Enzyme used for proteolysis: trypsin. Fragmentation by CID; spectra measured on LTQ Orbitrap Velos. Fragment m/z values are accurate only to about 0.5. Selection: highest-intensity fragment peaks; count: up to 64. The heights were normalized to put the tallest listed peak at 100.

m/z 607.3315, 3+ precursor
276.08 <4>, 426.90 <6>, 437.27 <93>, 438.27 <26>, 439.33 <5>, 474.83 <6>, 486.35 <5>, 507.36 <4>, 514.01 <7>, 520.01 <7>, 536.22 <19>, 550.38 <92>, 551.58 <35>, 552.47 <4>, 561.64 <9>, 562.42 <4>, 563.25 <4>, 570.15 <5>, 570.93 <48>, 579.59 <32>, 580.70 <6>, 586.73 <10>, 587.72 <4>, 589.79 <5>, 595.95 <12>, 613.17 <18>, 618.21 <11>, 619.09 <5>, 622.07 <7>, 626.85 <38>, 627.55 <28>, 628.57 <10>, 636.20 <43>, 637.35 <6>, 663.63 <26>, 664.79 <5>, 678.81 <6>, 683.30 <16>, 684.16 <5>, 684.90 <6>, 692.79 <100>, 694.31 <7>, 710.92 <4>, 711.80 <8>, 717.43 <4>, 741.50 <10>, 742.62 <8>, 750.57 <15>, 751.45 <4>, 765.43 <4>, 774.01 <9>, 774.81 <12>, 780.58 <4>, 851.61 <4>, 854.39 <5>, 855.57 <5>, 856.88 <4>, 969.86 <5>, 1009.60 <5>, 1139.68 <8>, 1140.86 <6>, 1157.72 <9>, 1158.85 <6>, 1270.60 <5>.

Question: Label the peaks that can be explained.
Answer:
| m/z | ion |
|---|---|
| 437.27 | y3 |
| 550.38 | y4 |
| 663.63 | y5 |
| 750.57 | y6 |
| 851.61 | y7 |
| 741.50 | b6 |
| 536.22 | b9++ |
| 1157.72 | b10 |
| 579.59 | b10++ |
| 636.20 | b11++ |
| 692.79 | b12++ |
| 774.01 | b13++ |
| 1139.68 | b10-H2O |
| 626.85 | b11-H2O++ |
| 438.27 | y3 13C |
| 664.79 | y5 13C |
| 751.45 | y6 13C |
| 1140.86 | b10-H2O 13C |
| 1158.85 | b10 13C |

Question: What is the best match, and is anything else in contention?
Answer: MIHPYVIDTSLLYVR (prob. 99%)

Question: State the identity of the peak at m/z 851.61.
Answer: It is y7 at m/z 851.61: the last 7 residues (TSLLYVR), charge 1+.